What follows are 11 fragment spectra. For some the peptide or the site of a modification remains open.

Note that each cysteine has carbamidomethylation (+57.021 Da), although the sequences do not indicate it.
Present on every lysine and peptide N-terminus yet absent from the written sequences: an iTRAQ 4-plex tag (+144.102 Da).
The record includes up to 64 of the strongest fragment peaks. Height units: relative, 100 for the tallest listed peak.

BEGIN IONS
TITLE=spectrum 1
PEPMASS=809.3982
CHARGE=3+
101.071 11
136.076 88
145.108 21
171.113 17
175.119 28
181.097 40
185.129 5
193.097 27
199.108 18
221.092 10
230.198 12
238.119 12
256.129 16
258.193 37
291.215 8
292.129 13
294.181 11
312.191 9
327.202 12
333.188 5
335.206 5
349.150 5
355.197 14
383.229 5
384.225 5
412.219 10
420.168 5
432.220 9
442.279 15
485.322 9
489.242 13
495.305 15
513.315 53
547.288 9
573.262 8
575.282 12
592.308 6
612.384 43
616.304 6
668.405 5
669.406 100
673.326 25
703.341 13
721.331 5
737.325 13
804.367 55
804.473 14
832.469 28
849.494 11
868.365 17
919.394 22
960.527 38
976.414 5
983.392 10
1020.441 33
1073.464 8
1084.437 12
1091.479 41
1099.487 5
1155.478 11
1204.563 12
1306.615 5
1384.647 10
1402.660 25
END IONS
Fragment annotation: immonium Q at 101.071 | immonium Y at 136.076 | whole tag at 145.108 | int(AV) at 171.113 | y1 at 175.119 | int(PT-H2O) at 181.097 | int(LA) at 185.129 | int(GY-CO) at 193.097 | int(PT) at 199.108 | int(GY) at 221.092 | a1 at 230.198 | int(PSA-H2O) at 238.119 | int(PSA) at 256.129 | b1 at 258.193 | int(YQ) at 292.129 | int(PTL-H2O) at 294.181 | int(PTL) at 312.191 | int(GYQ) at 349.150 | int(PSAV) at 355.197 | int(PTLA) at 383.229 | int(PSAVG) at 412.219 | y3 at 432.220 | b3 at 442.279 | a4 at 485.322 | b4-H2O at 495.305 | b4 at 513.315 | int(PSAVGY) at 575.282 | b5 at 612.384 | y5-CH4SO at 616.304 | b6 at 669.406 | y6-CH4SO at 673.326 | y6 at 737.325 | y7-CH4SO at 804.367 | a7 at 804.473 | b7 at 832.469 | y7 at 868.365 | y8-CH4SO at 919.394 | b8 at 960.527 | y8 at 983.392 | y9-CH4SO at 1020.441 | y9 at 1084.437 | y10-CH4SO at 1091.479 | y10 at 1155.478 | y11-CH4SO at 1204.563 | y13-CH4SO at 1402.660
Candidates, best first:
- IPSAVGYQPTLATDMGTM[Oxidation]QER (leaning)
- IPSAVGYQPTLATDM[Oxidation]GTMQER (doubtful)
The doubt is over which residue is modified.
Neutral mass: 2425.173 Da

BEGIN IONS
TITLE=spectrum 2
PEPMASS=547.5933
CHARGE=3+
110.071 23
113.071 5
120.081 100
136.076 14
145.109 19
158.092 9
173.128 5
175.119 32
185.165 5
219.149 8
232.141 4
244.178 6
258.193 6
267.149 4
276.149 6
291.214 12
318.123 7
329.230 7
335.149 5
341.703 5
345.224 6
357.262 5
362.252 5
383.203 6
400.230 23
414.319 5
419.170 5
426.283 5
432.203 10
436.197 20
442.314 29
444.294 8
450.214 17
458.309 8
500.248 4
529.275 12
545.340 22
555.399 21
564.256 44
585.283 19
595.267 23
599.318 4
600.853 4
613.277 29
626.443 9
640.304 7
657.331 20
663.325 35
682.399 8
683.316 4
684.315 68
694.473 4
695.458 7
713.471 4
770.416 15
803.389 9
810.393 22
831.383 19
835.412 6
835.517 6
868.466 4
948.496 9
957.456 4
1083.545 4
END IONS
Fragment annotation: immonium F at 120.081 | immonium Y at 136.076 | whole tag at 145.109 | y1-NH3 at 158.092 | y1 at 175.119 | b1 at 276.149 | y2-NH3 at 318.123 | y2 at 335.149 | y3-NH3 at 419.170 | b3-H2O at 432.203 | y3 at 436.197 | b3 at 450.214 | y4 at 564.256 | a4 at 585.283 | b4-H2O at 595.267 | b4 at 613.277 | y5 at 663.325 | y11++ at 683.316 | b5 at 684.315 | a6 at 803.389 | y6 at 810.393 | b6 at 831.383 | y7 at 957.456
Candidates, best first:
- MSSYAFFVQTCR (confident)
Chemical formula: C70[13C]3H109N18[15N]O20S2
Neutral mass: 1639.758 Da
Order taken from the database: none

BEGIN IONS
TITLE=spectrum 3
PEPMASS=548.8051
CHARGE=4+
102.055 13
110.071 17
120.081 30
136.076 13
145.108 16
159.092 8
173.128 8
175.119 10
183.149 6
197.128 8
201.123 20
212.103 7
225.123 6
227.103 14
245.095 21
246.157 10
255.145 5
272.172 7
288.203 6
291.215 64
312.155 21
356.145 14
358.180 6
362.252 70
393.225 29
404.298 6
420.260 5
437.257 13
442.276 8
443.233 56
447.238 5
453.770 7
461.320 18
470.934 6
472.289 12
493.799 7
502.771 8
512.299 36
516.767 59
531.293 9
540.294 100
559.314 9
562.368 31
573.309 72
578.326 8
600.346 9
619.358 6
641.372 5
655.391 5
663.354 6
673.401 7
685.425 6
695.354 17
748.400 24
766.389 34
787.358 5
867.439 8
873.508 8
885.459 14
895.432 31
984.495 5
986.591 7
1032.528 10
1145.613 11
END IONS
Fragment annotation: immonium E at 102.055 | immonium H at 110.071 | immonium F at 120.081 | whole tag at 145.108 | int(TV-CO) at 173.128 | int(TV) at 201.123 | int(PM[Oxidation]) at 245.095 | y1 at 291.215 | int(LPM[Oxidation]) at 358.180 | y2 at 362.252 | b6++ at 443.233 | y3 at 461.320 | b3 at 472.289 | b7++ at 516.767 | y4 at 562.368 | b8++ at 573.309 | b4 at 619.358 | y5-NH3 at 673.401 | b10++ at 695.354 | b5 at 748.400 | b6 at 885.459 | b7 at 1032.528 | b8 at 1145.613
Candidates, best first:
- VLDFEHFLPM[Oxidation]LQTVAK (confident)
Chemical formula: C97[13C]6H162N22[15N]2O26S
Neutral mass: 2191.191 Da
Order taken from the database: V1-D3, P9-M10, L11-Q12

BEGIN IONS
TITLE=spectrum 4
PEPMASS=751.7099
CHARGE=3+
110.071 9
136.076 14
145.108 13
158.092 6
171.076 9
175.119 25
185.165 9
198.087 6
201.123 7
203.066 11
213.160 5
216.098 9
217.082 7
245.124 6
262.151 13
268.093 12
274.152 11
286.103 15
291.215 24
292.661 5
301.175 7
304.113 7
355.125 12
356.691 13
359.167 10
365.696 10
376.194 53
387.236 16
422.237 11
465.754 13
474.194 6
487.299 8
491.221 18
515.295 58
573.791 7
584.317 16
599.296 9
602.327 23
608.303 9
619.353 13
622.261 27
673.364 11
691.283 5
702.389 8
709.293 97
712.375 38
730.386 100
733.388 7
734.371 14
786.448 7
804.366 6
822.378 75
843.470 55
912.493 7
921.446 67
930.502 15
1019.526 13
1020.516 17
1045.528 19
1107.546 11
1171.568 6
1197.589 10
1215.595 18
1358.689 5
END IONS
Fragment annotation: whole tag at 145.108 | y1-NH3 at 158.092 | y1 at 175.119 | int(VL-CO) at 185.165 | int(QS-H2O) at 198.087 | int(IS) at 201.123 | int(SD) at 203.066 | int(VL) at 213.160 | int(QS) at 216.098 | int(DT) at 217.082 | y2-NH3 at 245.124 | y2 at 262.151 | b1 at 274.152 | int(SDT-H2O) at 286.103 | int(SDT) at 304.113 | y3-NH3 at 359.167 | y3 at 376.194 | b2 at 387.236 | y4-NH3 at 474.194 | a3 at 487.299 | y4 at 491.221 | b3 at 515.295 | b4-H2O at 584.317 | b4 at 602.327 | y5 at 622.261 | y6-H2O at 691.283 | a5 at 702.389 | y6 at 709.293 | b5-H2O at 712.375 | b5 at 730.386 | y7-H2O at 804.366 | y7 at 822.378 | b6 at 843.470 | b7-H2O at 912.493 | y8 at 921.446 | b7 at 930.502 | y9 at 1020.516 | b8 at 1045.528 | y10 at 1107.546 | b10-H2O at 1215.595
Candidates, best first:
- ELQSQISDTSVVLSMDNSR (confident)
Chemical formula: C89[13C]3H157N26[15N]O36S
Neutral mass: 2252.108 Da
Order taken from the database: none

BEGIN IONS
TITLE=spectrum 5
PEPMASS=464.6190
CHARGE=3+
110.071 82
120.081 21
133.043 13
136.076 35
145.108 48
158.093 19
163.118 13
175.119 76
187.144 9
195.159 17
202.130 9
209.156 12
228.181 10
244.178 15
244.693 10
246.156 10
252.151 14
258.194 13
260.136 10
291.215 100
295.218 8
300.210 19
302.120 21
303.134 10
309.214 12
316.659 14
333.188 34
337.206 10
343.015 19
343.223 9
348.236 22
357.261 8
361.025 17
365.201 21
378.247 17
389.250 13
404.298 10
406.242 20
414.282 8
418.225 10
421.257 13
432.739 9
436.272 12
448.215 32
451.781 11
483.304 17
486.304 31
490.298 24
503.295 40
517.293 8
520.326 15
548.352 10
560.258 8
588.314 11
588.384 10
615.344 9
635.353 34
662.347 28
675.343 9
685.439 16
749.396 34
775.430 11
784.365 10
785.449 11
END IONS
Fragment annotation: whole tag at 145.108 | y1-NH3 at 158.093 | y1 at 175.119 | b1++ at 209.156 | b3-H2O++ at 300.210 | b3++ at 309.214 | y3 at 389.250 | b6++ at 451.781 | y4 at 490.298 | y6 at 662.347 | y7 at 775.430
Candidates, best first:
- KVTLGDTLTR (confident)
Chemical formula: C55[13C]6H110N16[15N]2O18
Neutral mass: 1390.835 Da
Order taken from the database: V2-T3, G5-D6, L8-T9

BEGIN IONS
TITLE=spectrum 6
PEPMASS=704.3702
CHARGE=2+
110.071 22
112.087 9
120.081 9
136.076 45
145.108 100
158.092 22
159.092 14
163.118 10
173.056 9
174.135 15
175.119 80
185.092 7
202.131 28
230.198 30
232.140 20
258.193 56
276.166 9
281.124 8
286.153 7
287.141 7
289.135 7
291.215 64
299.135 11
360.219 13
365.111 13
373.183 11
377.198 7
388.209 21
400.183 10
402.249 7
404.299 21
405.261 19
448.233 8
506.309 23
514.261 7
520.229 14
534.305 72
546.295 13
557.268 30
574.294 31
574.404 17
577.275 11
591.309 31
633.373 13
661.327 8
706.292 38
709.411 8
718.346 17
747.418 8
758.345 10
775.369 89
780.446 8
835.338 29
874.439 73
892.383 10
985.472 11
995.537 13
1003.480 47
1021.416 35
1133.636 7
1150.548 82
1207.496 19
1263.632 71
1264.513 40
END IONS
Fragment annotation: immonium R-NH3 at 112.087 | immonium F at 120.081 | whole tag at 145.108 | y1-NH3 at 158.092 | y1 at 175.119 | int(SP) at 185.092 | a1 at 230.198 | b1 at 258.193 | y2 at 276.166 | int(PSN-H2O) at 281.124 | int(PSN) at 299.135 | y3-NH3 at 373.183 | int(PSNT) at 400.183 | b2 at 405.261 | a3 at 506.309 | b3 at 534.305 | y5-NH3 at 557.268 | y5 at 574.294 | b4 at 633.373 | y6 at 661.327 | y7 at 718.346 | b6 at 747.418 | y8-NH3 at 758.345 | y8 at 775.369 | y9 at 874.439 | y10-H2O at 985.472 | y10 at 1003.480 | y11 at 1150.548
Candidates, best first:
- LFEVGGSPSNTR (confident)
Chemical formula: C58[13C]3H98N17[15N]O20
Neutral mass: 1406.726 Da
Order taken from the database: P8-N10

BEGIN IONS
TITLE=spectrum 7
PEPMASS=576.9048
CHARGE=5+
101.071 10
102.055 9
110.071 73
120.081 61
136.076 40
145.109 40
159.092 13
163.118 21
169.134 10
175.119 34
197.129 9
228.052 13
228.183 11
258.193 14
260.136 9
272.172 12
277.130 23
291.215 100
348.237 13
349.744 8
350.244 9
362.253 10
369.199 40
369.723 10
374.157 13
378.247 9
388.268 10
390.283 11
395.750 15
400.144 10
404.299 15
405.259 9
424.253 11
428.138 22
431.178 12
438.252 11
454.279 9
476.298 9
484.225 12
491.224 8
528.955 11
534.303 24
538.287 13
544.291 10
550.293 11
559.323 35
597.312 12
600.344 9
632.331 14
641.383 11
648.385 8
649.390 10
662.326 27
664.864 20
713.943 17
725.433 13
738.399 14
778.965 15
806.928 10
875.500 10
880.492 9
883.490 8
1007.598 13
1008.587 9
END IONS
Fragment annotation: immonium Q at 101.071 | immonium H at 110.071 | immonium F at 120.081 | whole tag at 145.109 | y1 at 175.119 | y3 at 369.199 | b6++ at 369.723 | b7++ at 438.252 | y4 at 484.225 | b13+++ at 538.287 | b9++ at 544.291 | y5 at 597.312 | b5 at 641.383 | b11++ at 664.864 | b12++ at 738.399 | b13++ at 806.928 | b7 at 875.500
Candidates, best first:
- SRPGVPHPDIQFHFLPSQVIDHGR (fairly confident)
Chemical formula: C128[13C]3H198N39[15N]O34
Neutral mass: 2879.488 Da
Order taken from the database: S1-V5, P8-D9, I10-Q11, F14-V19, H22-G23

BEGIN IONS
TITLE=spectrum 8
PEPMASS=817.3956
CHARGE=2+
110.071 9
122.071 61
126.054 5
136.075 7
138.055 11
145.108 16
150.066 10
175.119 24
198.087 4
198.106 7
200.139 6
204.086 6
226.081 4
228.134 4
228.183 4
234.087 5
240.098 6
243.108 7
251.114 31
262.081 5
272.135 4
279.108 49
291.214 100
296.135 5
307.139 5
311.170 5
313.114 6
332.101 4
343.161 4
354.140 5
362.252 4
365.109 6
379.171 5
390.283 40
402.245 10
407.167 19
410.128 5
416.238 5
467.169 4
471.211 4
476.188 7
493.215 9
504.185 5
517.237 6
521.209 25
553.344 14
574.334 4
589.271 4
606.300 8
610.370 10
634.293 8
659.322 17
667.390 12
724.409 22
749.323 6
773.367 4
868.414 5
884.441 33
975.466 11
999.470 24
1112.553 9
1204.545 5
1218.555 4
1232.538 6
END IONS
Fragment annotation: whole tag at 145.108 | y1 at 175.119 | y2-NH3 at 272.135 | y3 at 402.245 | b2 at 416.238 | b4 at 659.322 | b5 at 773.367 | y8 at 975.466 | a9 at 1204.545 | y10 at 1218.555 | b9 at 1232.538
Candidates, best first:
- RDQDNMQAELNR (fairly confident)
Chemical formula: C61[13C]3H108N23[15N]O24S
Neutral mass: 1632.777 Da
Order taken from the database: R1-D2, Q3-D4, M6-E9, L10-N11

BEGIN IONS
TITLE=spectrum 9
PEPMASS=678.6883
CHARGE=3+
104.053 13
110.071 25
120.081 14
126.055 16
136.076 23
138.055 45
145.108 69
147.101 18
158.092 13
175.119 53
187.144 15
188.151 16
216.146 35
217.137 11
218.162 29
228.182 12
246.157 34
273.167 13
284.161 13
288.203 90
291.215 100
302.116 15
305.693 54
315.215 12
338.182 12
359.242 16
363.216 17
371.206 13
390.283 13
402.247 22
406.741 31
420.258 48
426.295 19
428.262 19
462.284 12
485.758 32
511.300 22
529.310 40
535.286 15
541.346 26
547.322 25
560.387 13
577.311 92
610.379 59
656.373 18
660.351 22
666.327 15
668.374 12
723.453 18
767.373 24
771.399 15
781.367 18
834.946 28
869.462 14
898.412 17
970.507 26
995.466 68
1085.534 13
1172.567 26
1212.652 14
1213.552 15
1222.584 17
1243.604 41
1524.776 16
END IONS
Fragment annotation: immonium M at 104.053 | immonium Y at 136.076 | whole tag at 145.108 | a1 at 218.162 | b1 at 246.157 | y1 at 291.215 | y3++ at 305.693 | b2 at 359.242 | b3-H2O at 428.262 | y7++ at 485.758 | b4-H2O at 529.310 | b4 at 547.322 | y3 at 610.379 | b5-H2O at 660.351 | y6 at 869.462 | y7 at 970.507 | y8 at 1085.534 | y9 at 1172.567 | y10 at 1243.604
Candidates, best first:
- TLSTMIASDTSGDYRK (confident)
Chemical formula: C80[13C]6H144N22[15N]2O30S
Neutral mass: 2033.043 Da
Order taken from the database: S3-T4, M5-I6, S11-D13, Y14-R15

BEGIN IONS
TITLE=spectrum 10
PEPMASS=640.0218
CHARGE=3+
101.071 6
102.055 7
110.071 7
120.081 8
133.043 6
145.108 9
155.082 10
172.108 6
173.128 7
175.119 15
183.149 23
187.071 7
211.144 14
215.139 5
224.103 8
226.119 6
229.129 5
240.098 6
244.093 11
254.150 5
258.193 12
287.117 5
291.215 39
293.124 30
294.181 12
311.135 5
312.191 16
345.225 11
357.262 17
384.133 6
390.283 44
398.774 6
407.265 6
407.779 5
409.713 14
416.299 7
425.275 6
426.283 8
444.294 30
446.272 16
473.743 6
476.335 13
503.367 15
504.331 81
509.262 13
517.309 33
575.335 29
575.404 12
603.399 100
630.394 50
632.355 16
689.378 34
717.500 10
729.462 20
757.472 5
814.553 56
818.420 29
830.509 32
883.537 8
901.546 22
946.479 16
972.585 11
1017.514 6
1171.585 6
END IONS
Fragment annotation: immonium Q at 101.071 | immonium E at 102.055 | whole tag at 145.108 | y1 at 175.119 | y2-NH3 at 229.129 | int(GGE) at 244.093 | b1 at 258.193 | b2 at 345.225 | a3 at 416.299 | b3-H2O at 426.283 | b3 at 444.294 | y4 at 446.272 | y5 at 517.309 | b4 at 575.335 | y6 at 630.394 | b5 at 632.355 | b6 at 689.378 | y7 at 729.462 | b7 at 818.420 | y8 at 830.509 | y9-H2O at 883.537 | y9 at 901.546 | b8 at 946.479 | y10 at 972.585 | b9 at 1017.514 | b11-H2O at 1171.585
Candidates, best first:
- ISVMGGEQAATVLATVAR (confident)
Chemical formula: C79[13C]3H144N23[15N]O26S
Neutral mass: 1917.044 Da
Order taken from the database: T15-A17

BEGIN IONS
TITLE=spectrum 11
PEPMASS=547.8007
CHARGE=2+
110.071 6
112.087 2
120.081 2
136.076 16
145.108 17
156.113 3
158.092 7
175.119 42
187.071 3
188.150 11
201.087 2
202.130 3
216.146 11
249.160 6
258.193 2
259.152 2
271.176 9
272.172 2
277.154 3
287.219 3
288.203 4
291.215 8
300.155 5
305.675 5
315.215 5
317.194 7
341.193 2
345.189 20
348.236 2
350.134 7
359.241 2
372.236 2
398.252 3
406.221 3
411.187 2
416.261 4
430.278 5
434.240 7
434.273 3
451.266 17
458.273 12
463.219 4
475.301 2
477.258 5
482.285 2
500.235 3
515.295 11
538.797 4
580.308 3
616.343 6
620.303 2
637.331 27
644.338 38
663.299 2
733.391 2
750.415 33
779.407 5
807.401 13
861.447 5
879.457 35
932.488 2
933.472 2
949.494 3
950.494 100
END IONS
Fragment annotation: immonium R-NH3 at 112.087 | immonium Y at 136.076 | whole tag at 145.108 | y1-NH3 at 158.092 | y1 at 175.119 | int(GE) at 187.071 | a1 at 188.150 | b1 at 216.146 | int(YI-CO) at 249.160 | y2-NH3 at 271.176 | int(YI) at 277.154 | y2 at 288.203 | int(ELG) at 300.155 | a2 at 317.194 | b2 at 345.189 | int(GEY) at 350.134 | a3 at 430.278 | y3-NH3 at 434.240 | y3 at 451.266 | b3 at 458.273 | int(LGEY) at 463.219 | b4 at 515.295 | precursor-H2O++ at 538.797 | y4 at 580.308 | a5 at 616.343 | y5-NH3 at 620.303 | y5 at 637.331 | b5 at 644.338 | y6-NH3 at 733.391 | y6 at 750.415 | a6 at 779.407 | b6 at 807.401 | y7-H2O at 861.447 | y7 at 879.457
Candidates, best first:
- AELGEYIR (confident)
Chemical formula: C46[13C]3H79N12[15N]O15
Neutral mass: 1093.587 Da
Order taken from the database: none

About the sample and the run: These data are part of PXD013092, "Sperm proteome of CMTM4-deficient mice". The sample derives from Mus musculus. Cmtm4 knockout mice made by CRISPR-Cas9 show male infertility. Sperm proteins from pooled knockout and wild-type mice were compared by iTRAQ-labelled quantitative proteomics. The sample: material: sperm; itraq mix: Cmtm4 knockout and wild type. Proteolytic enzyme: trypsin. Measured on Q Exactive.